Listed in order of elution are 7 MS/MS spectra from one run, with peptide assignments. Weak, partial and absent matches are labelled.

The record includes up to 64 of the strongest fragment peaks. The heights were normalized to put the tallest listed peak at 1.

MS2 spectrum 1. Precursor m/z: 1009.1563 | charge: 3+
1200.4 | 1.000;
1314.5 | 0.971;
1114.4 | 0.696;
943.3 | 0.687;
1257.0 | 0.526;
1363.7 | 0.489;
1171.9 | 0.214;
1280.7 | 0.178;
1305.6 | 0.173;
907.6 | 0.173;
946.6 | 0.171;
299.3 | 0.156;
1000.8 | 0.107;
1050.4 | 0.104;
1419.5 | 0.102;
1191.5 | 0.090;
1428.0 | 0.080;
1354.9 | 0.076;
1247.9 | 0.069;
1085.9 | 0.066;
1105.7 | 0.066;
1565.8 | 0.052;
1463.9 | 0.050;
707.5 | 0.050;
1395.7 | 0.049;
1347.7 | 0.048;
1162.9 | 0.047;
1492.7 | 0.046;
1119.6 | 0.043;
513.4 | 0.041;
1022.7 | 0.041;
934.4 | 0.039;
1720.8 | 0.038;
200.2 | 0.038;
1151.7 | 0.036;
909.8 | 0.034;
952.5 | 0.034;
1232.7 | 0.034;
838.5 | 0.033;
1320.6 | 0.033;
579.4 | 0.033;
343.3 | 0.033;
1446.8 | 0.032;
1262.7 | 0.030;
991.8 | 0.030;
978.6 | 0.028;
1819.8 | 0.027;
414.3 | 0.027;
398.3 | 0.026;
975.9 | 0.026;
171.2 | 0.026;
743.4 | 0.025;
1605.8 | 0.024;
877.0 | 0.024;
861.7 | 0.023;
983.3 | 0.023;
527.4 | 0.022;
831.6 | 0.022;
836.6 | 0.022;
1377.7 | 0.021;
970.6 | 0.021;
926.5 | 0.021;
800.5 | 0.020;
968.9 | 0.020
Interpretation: VAQVDLGDGAVDYRGIDEEDAEKYIGAR selected as M+1 (confidence 0.99)
PTMs: none
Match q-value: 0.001
Peak assignments:
1200.4 | 1.000 (y22 2+);
1314.5 | 0.971 (y24 2+);
1114.4 | 0.696 (y20 2+);
943.3 | 0.687 (y16 2+);
1257.0 | 0.526 (y23 2+);
1363.7 | 0.489 (y25 2+);
1171.9 | 0.214 (y21 2+);
1280.7 | 0.178 (y11);
1305.6 | 0.173 (b24 2+ or y24-H2O 2+);
907.6 | 0.173 (y8);
946.6 | 0.171 (y26-H2O 3+ or y26-NH3 3+);
299.3 | 0.156 (b3);
1000.8 | 0.107 (y17 2+);
1050.4 | 0.104 (y18 2+);
1419.5 | 0.102 (y26-NH3 2+);
1191.5 | 0.090 (y22-H2O 2+ or y22-NH3 2+);
1428.0 | 0.080 (y26 2+);
1354.9 | 0.076 (?);
1247.9 | 0.069 (y23-H2O 2+);
1085.9 | 0.066 (?);
1105.7 | 0.066 (?);
1565.8 | 0.052 (y14);
1463.9 | 0.050 (?);
707.5 | 0.050 (y6);
1395.7 | 0.049 (y12);
1347.7 | 0.048 (?);
1162.9 | 0.047 (?);
1492.7 | 0.046 (?);
1119.6 | 0.043 (?);
513.4 | 0.041 (b5);
1022.7 | 0.041 (y9);
934.4 | 0.039 (?);
1720.8 | 0.038 (?);
200.2 | 0.038 (?);
1151.7 | 0.036 (y10);
909.8 | 0.034 (?);
952.5 | 0.034 (?);
1232.7 | 0.034 (?);
838.5 | 0.033 (?);
1320.6 | 0.033 (?);
579.4 | 0.033 (y5);
343.3 | 0.033 (?);
1446.8 | 0.032 (?);
1262.7 | 0.030 (y11-H2O);
991.8 | 0.030 (?);
978.6 | 0.028 (?);
1819.8 | 0.027 (?);
414.3 | 0.027 (?);
398.3 | 0.026 (?);
975.9 | 0.026 (?);
171.2 | 0.026 (b2);
743.4 | 0.025 (?);
1605.8 | 0.024 (?);
877.0 | 0.024 (?);
861.7 | 0.023 (y15 2+);
983.3 | 0.023 (?);
527.4 | 0.022 (?);
831.6 | 0.022 (?);
836.6 | 0.022 (y7);
1377.7 | 0.021 (y12-H2O);
970.6 | 0.021 (?);
926.5 | 0.021 (b10);
800.5 | 0.020 (?);
968.9 | 0.020 (?)

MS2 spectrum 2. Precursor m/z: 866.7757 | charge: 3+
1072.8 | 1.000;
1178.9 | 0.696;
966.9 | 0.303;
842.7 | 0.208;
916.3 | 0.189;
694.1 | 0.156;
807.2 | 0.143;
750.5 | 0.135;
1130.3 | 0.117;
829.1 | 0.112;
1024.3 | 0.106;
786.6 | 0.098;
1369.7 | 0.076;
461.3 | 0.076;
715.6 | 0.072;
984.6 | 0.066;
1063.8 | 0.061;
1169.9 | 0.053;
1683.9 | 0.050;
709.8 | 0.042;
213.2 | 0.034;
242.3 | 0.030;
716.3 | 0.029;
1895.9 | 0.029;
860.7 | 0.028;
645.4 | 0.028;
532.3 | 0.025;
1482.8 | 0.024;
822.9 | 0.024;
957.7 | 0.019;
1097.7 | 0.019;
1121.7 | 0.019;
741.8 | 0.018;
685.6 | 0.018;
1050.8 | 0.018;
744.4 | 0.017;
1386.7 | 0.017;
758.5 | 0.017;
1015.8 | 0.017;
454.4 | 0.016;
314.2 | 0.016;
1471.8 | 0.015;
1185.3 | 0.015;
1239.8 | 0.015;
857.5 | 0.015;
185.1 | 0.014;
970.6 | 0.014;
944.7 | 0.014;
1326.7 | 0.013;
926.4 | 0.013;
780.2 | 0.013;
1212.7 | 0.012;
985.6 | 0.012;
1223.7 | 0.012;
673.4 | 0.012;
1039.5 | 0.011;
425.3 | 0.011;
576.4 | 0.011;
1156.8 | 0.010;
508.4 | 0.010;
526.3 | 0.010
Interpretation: LKPDPETFAVLPWQNREDGASAR selected as M+1 (confidence 0.90)
PTMs: none
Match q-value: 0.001
Peak assignments:
1072.8 | 1.000 (y19 2+);
1178.9 | 0.696 (y21 2+);
966.9 | 0.303 (?);
842.7 | 0.208 (?);
916.3 | 0.189 (?);
694.1 | 0.156 (y12 2+);
807.2 | 0.143 (?);
750.5 | 0.135 (y13 2+);
1130.3 | 0.117 (y20 2+);
829.1 | 0.112 (y22 3+);
1024.3 | 0.106 (y18 2+);
786.6 | 0.098 (?);
1369.7 | 0.076 (y12-NH3);
461.3 | 0.076 (y5);
715.6 | 0.072 (y19 3+);
984.6 | 0.066 (?);
1063.8 | 0.061 (?);
1169.9 | 0.053 (?);
1683.9 | 0.050 (?);
709.8 | 0.042 (?);
213.2 | 0.034 (?);
242.3 | 0.030 (b2);
716.3 | 0.029 (?);
1895.9 | 0.029 (?);
860.7 | 0.028 (?);
645.4 | 0.028 (y11 2+);
532.3 | 0.025 (?);
1482.8 | 0.024 (y13-NH3);
822.9 | 0.024 (y22-H2O 3+);
957.7 | 0.019 (?);
1097.7 | 0.019 (?);
1121.7 | 0.019 (?);
741.8 | 0.018 (?);
685.6 | 0.018 (?);
1050.8 | 0.018 (?);
744.4 | 0.017 (?);
1386.7 | 0.017 (y12);
758.5 | 0.017 (?);
1015.8 | 0.017 (?);
454.4 | 0.016 (?);
314.2 | 0.016 (?);
1471.8 | 0.015 (?);
1185.3 | 0.015 (?);
1239.8 | 0.015 (?);
857.5 | 0.015 (?);
185.1 | 0.014 (?);
970.6 | 0.014 (?);
944.7 | 0.014 (?);
1326.7 | 0.013 (?);
926.4 | 0.013 (?);
780.2 | 0.013 (?);
1212.7 | 0.012 (?);
985.6 | 0.012 (?);
1223.7 | 0.012 (?);
673.4 | 0.012 (?);
1039.5 | 0.011 (?);
425.3 | 0.011 (?);
576.4 | 0.011 (?);
1156.8 | 0.010 (?);
508.4 | 0.010 (?);
526.3 | 0.010 (?)

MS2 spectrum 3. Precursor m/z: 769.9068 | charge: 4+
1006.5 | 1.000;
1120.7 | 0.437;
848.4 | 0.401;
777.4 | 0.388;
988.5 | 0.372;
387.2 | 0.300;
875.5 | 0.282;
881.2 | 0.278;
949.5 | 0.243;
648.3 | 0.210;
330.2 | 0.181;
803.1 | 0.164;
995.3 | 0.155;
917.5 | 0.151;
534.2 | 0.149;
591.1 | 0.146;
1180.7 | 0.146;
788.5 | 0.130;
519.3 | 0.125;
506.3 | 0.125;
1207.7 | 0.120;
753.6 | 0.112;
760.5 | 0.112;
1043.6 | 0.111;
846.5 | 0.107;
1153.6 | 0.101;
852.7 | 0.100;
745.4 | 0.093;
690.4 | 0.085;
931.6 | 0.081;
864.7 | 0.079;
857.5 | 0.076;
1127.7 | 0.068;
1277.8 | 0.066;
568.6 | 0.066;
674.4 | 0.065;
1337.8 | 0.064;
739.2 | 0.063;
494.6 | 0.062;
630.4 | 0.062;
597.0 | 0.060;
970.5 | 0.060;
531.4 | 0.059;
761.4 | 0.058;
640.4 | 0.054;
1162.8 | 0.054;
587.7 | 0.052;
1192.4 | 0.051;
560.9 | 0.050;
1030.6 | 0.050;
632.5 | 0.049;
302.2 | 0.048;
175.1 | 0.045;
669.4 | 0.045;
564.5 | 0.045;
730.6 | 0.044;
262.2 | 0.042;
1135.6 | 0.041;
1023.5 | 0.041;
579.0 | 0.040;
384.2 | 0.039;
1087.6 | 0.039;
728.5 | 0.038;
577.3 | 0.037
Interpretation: ILPDHTFRQNDPAVVGVEVISGTVQNNR selected as M+1 (confidence 0.90)
PTMs: none
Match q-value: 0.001
Peak assignments:
1006.5 | 1.000 (?);
1120.7 | 0.437 (?);
848.4 | 0.401 (?);
777.4 | 0.388 (?);
988.5 | 0.372 (y9);
387.2 | 0.300 (?);
875.5 | 0.282 (y8);
881.2 | 0.278 (b16 2+);
949.5 | 0.243 (?);
648.3 | 0.210 (?);
330.2 | 0.181 (?);
803.1 | 0.164 (b14 2+);
995.3 | 0.155 (b18 2+);
917.5 | 0.151 (?);
534.2 | 0.149 (?);
591.1 | 0.146 (?);
1180.7 | 0.146 (?);
788.5 | 0.130 (y7);
519.3 | 0.125 (?);
506.3 | 0.125 (?);
1207.7 | 0.120 (?);
753.6 | 0.112 (b13 2+);
760.5 | 0.112 (?);
1043.6 | 0.111 (?);
846.5 | 0.107 (?);
1153.6 | 0.101 (?);
852.7 | 0.100 (b15 2+);
745.4 | 0.093 (?);
690.4 | 0.085 (?);
931.6 | 0.081 (?);
864.7 | 0.079 (?);
857.5 | 0.076 (y8-H2O);
1127.7 | 0.068 (?);
1277.8 | 0.066 (?);
568.6 | 0.066 (?);
674.4 | 0.065 (?);
1337.8 | 0.064 (b11);
739.2 | 0.063 (?);
494.6 | 0.062 (?);
630.4 | 0.062 (y5);
597.0 | 0.060 (?);
970.5 | 0.060 (y9-H2O);
531.4 | 0.059 (y4);
761.4 | 0.058 (?);
640.4 | 0.054 (?);
1162.8 | 0.054 (?);
587.7 | 0.052 (?);
1192.4 | 0.051 (?);
560.9 | 0.050 (?);
1030.6 | 0.050 (?);
632.5 | 0.049 (?);
302.2 | 0.048 (?);
175.1 | 0.045 (y1);
669.4 | 0.045 (b11 2+);
564.5 | 0.045 (?);
730.6 | 0.044 (?);
262.2 | 0.042 (?);
1135.6 | 0.041 (b21-H2O 2+);
1023.5 | 0.041 (?);
579.0 | 0.040 (?);
384.2 | 0.039 (?);
1087.6 | 0.039 (y10);
728.5 | 0.038 (?);
577.3 | 0.037 (?)

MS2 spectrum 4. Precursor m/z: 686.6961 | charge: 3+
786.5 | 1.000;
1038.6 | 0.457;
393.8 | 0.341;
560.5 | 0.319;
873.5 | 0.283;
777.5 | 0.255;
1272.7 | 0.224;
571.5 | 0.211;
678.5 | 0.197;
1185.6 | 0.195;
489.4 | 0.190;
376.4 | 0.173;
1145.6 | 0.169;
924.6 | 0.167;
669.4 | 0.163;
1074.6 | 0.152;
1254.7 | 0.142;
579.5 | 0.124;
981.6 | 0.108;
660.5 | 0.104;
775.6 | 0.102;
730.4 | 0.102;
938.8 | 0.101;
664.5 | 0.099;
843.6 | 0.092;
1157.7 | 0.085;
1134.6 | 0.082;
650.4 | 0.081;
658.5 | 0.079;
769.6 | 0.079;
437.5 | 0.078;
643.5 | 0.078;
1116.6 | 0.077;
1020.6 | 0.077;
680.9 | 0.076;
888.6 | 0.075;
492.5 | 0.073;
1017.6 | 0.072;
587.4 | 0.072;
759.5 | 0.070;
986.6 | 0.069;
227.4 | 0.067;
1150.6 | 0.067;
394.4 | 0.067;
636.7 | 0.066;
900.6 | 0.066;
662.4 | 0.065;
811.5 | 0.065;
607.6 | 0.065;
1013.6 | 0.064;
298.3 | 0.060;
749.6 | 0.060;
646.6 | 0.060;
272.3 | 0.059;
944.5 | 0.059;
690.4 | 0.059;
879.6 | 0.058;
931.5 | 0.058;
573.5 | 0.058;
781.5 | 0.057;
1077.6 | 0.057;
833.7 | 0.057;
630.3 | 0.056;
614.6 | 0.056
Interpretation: no confident match

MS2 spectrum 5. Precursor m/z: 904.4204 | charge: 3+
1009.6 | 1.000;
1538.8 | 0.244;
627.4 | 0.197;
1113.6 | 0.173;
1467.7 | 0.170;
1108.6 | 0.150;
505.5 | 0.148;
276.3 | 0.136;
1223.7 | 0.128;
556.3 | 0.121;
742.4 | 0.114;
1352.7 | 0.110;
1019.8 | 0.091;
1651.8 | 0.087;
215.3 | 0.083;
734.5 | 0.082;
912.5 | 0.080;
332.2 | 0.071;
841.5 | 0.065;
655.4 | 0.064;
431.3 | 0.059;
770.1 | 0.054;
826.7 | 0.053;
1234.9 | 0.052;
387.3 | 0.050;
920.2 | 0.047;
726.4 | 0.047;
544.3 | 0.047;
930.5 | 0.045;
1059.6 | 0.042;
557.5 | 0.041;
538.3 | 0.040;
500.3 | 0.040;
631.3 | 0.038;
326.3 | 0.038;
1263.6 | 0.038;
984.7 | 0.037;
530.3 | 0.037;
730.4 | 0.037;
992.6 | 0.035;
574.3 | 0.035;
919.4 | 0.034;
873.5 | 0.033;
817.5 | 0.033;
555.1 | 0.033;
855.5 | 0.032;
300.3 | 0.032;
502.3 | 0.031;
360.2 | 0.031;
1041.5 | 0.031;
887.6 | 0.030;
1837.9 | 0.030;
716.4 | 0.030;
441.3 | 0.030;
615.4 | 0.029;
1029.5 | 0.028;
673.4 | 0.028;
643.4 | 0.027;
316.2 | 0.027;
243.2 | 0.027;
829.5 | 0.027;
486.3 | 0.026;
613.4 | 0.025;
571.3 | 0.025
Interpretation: ELTDDVAEWLADEDVPAVDHVDTR selected as M+1 (confidence 0.99)
PTMs: none
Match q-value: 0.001
Peak assignments:
1009.6 | 1.000 (y9);
1538.8 | 0.244 (y14);
627.4 | 0.197 (y5);
1113.6 | 0.173 (?);
1467.7 | 0.170 (y13);
1108.6 | 0.150 (y10);
505.5 | 0.148 (y9 2+);
276.3 | 0.136 (y2);
1223.7 | 0.128 (y11);
556.3 | 0.121 (b5-H2O);
742.4 | 0.114 (y6);
1352.7 | 0.110 (y12);
1019.8 | 0.091 (y18 2+);
1651.8 | 0.087 (y15);
215.3 | 0.083 (a2);
734.5 | 0.082 (y13 2+);
912.5 | 0.080 (y8);
332.2 | 0.071 (?);
841.5 | 0.065 (y7);
655.4 | 0.064 (b6-H2O);
431.3 | 0.059 (a4);
770.1 | 0.054 (y14 2+);
826.7 | 0.053 (y15 2+);
1234.9 | 0.052 (y22 2+);
387.3 | 0.050 (?);
920.2 | 0.047 (?);
726.4 | 0.047 (b7-H2O);
544.3 | 0.047 (?);
930.5 | 0.045 (?);
1059.6 | 0.042 (b9);
557.5 | 0.041 (b5-H2O isotope);
538.3 | 0.040 (?);
500.3 | 0.040 (?);
631.3 | 0.038 (?);
326.3 | 0.038 (b3-H2O);
1263.6 | 0.038 (?);
984.7 | 0.037 (?);
530.3 | 0.037 (?);
730.4 | 0.037 (?);
992.6 | 0.035 (y9-NH3);
574.3 | 0.035 (b5);
919.4 | 0.034 (y16 2+);
873.5 | 0.033 (b8);
817.5 | 0.033 (?);
555.1 | 0.033 (y10 2+);
855.5 | 0.032 (b8-H2O);
300.3 | 0.032 (?);
502.3 | 0.031 (?);
360.2 | 0.031 (?);
1041.5 | 0.031 (b9-H2O);
887.6 | 0.030 (?);
1837.9 | 0.030 (y16);
716.4 | 0.030 (a7);
441.3 | 0.030 (b4-H2O);
615.4 | 0.029 (?);
1029.5 | 0.028 (?);
673.4 | 0.028 (b6);
643.4 | 0.027 (?);
316.2 | 0.027 (a3);
243.2 | 0.027 (b2);
829.5 | 0.027 (?);
486.3 | 0.026 (?);
613.4 | 0.025 (?);
571.3 | 0.025 (?)

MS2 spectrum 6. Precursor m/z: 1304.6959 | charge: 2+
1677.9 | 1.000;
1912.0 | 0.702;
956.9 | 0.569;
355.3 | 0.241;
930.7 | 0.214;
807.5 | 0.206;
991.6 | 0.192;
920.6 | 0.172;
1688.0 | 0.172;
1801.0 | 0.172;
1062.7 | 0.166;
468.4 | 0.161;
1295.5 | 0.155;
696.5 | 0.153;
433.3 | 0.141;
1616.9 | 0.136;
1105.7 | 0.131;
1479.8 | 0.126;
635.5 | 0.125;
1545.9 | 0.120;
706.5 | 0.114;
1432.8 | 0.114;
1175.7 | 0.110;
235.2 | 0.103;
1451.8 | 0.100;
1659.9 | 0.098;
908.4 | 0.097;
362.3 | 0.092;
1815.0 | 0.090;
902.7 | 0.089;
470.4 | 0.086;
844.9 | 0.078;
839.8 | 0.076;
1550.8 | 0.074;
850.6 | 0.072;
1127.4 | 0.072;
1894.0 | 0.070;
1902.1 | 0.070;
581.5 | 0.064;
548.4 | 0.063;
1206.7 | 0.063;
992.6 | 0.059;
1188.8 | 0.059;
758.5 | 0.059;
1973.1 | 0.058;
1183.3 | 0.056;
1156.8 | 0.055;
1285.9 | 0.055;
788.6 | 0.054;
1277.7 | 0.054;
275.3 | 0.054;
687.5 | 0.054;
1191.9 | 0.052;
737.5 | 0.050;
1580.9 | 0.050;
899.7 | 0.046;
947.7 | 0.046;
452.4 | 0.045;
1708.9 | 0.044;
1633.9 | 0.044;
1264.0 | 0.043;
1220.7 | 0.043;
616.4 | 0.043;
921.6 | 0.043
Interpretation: LIQLLDPHPEFEIAALTASDASAGK selected as M+1 (confidence 0.90)
PTMs: none
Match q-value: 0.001
Peak assignments:
1677.9 | 1.000 (y17);
1912.0 | 0.702 (y19);
956.9 | 0.569 (y19 2+);
355.3 | 0.241 (b3);
930.7 | 0.214 (b8);
807.5 | 0.206 (y9);
991.6 | 0.192 (y11);
920.6 | 0.172 (y10);
1688.0 | 0.172 (b15);
1801.0 | 0.172 (b16);
1062.7 | 0.166 (y12);
468.4 | 0.161 (b4);
1295.5 | 0.155 (prec-H2O 2+);
696.5 | 0.153 (b6);
433.3 | 0.141 (y5);
1616.9 | 0.136 (b14);
1105.7 | 0.131 (?);
1479.8 | 0.126 (?);
635.5 | 0.125 (y7);
1545.9 | 0.120 (b13);
706.5 | 0.114 (y8);
1432.8 | 0.114 (b12);
1175.7 | 0.110 (y13);
235.2 | 0.103 (?);
1451.8 | 0.100 (y15);
1659.9 | 0.098 (y17-H2O);
908.4 | 0.097 (y18 2+);
362.3 | 0.092 (y4);
1815.0 | 0.090 (y18);
902.7 | 0.089 (a8);
470.4 | 0.086 (?);
844.9 | 0.078 (?);
839.8 | 0.076 (y17 2+);
1550.8 | 0.074 (?);
850.6 | 0.072 (?);
1127.4 | 0.072 (y22 2+);
1894.0 | 0.070 (y19-H2O);
1902.1 | 0.070 (b17);
581.5 | 0.064 (b5);
548.4 | 0.063 (y6);
1206.7 | 0.063 (?);
992.6 | 0.059 (y11 isotope);
1188.8 | 0.059 (?);
758.5 | 0.059 (?);
1973.1 | 0.058 (b18);
1183.3 | 0.056 (?);
1156.8 | 0.055 (b10);
1285.9 | 0.055 (b11-H2O);
788.6 | 0.054 (?);
1277.7 | 0.054 (?);
275.3 | 0.054 (y3);
687.5 | 0.054 (?);
1191.9 | 0.052 (?);
737.5 | 0.050 (?);
1580.9 | 0.050 (y16);
899.7 | 0.046 (?);
947.7 | 0.046 (y19-H2O 2+);
452.4 | 0.045 (?);
1708.9 | 0.044 (?);
1633.9 | 0.044 (?);
1264.0 | 0.043 (?);
1220.7 | 0.043 (?);
616.4 | 0.043 (?);
921.6 | 0.043 (y10 isotope)

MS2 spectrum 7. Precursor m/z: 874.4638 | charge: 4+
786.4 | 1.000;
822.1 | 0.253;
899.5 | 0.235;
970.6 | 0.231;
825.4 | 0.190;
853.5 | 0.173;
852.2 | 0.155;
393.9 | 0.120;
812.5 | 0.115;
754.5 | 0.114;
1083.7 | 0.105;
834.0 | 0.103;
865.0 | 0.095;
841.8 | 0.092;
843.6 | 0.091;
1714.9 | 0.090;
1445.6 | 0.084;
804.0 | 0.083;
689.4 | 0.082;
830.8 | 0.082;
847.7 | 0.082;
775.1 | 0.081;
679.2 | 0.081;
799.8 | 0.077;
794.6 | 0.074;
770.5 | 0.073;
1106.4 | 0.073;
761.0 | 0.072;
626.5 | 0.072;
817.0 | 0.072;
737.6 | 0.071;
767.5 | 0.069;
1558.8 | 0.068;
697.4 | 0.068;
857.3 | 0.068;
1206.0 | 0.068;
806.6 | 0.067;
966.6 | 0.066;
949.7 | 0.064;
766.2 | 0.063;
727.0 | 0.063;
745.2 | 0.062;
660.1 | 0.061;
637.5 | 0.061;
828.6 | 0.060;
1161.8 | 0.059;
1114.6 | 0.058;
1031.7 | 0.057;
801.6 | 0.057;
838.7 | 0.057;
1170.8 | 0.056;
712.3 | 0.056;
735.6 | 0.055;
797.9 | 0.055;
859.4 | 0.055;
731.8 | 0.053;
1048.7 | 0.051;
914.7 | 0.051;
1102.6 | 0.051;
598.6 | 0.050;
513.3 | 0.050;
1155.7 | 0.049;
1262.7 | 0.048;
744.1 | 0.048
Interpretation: VTIQALAGVLGGTQSLHTNSFDEALALPSEQAVR selected as M+1 (confidence 0.90)
PTMs: none
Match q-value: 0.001
Peak assignments:
786.4 | 1.000 (y7);
822.1 | 0.253 (?);
899.5 | 0.235 (y8);
970.6 | 0.231 (y9);
825.4 | 0.190 (?);
853.5 | 0.173 (b9);
852.2 | 0.155 (?);
393.9 | 0.120 (y7 2+);
812.5 | 0.115 (?);
754.5 | 0.114 (b8);
1083.7 | 0.105 (y10);
834.0 | 0.103 (?);
865.0 | 0.095 (?);
841.8 | 0.092 (?);
843.6 | 0.091 (y24 3+);
1714.9 | 0.090 (?);
1445.6 | 0.084 (?);
804.0 | 0.083 (?);
689.4 | 0.082 (y6);
830.8 | 0.082 (?);
847.7 | 0.082 (?);
775.1 | 0.081 (?);
679.2 | 0.081 (?);
799.8 | 0.077 (?);
794.6 | 0.074 (?);
770.5 | 0.073 (?);
1106.4 | 0.073 (b22 2+);
761.0 | 0.072 (?);
626.5 | 0.072 (b6);
817.0 | 0.072 (y15 2+);
737.6 | 0.071 (?);
767.5 | 0.069 (?);
1558.8 | 0.068 (?);
697.4 | 0.068 (b7);
857.3 | 0.068 (?);
1206.0 | 0.068 (?);
806.6 | 0.067 (?);
966.6 | 0.066 (?);
949.7 | 0.064 (?);
766.2 | 0.063 (?);
727.0 | 0.063 (?);
745.2 | 0.062 (?);
660.1 | 0.061 (?);
637.5 | 0.061 (?);
828.6 | 0.060 (?);
1161.8 | 0.059 (?);
1114.6 | 0.058 (?);
1031.7 | 0.057 (?);
801.6 | 0.057 (?);
838.7 | 0.057 (?);
1170.8 | 0.056 (b23 2+);
712.3 | 0.056 (?);
735.6 | 0.055 (?);
797.9 | 0.055 (?);
859.4 | 0.055 (?);
731.8 | 0.053 (?);
1048.7 | 0.051 (b21 2+);
914.7 | 0.051 (?);
1102.6 | 0.051 (?);
598.6 | 0.050 (?);
513.3 | 0.050 (b5);
1155.7 | 0.049 (?);
1262.7 | 0.048 (b25 2+);
744.1 | 0.048 (?)

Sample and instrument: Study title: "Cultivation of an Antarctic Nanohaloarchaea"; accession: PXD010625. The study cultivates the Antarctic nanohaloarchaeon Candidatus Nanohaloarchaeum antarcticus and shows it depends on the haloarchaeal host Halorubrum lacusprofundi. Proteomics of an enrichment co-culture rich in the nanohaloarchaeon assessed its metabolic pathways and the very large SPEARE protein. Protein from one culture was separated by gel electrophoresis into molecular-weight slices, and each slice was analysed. Experimental condition: run type: fraction series; organism: Candidatus Nanohaloarchaeum antarcticus with Halorubrum lacusprofundi (enrichment co-culture); material: cells (whole cell protein extract); extract: SDS-PAGE gel slice, in-gel trypsin digest; fraction: gel slice 52-95 kDa. Proteolytic enzyme: trypsin. Acquisition was done on Orbitrap Fusion Lumos. Fragments were measured at unit resolution, so match them within 0.5 m/z.